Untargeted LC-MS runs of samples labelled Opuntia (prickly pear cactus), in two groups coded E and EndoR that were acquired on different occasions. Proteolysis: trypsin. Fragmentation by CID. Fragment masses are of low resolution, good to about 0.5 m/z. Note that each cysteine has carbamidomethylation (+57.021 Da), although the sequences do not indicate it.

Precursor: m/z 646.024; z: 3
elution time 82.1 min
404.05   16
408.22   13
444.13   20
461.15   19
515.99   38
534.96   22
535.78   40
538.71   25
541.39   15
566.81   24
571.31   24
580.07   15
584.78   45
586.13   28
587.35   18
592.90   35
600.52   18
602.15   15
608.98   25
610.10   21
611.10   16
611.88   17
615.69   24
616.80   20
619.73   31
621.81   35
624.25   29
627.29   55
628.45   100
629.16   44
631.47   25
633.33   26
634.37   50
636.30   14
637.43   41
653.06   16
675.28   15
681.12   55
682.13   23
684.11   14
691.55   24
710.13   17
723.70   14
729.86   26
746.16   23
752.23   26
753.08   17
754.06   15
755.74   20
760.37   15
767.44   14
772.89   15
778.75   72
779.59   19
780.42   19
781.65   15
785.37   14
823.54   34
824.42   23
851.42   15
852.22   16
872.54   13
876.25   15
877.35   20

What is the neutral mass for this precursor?
With 1.00728 as the proton mass, (m/z − 1.00728) × 3 = 1935.050 Da.

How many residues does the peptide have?
21 residues long.

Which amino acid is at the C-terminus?
K (lysine).

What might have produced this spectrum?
{"IASSVLLVAGAMAAGYGLGSK": "99%"}

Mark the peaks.
y4 (404.05), y5 (461.15), b6 (571.31), b13++ (592.90), y6 (624.25), y14++ (627.29), b14++ (628.45), y7 (681.12), y7 iso1 (682.13), y8 (752.23), b18++ or y9 (823.54)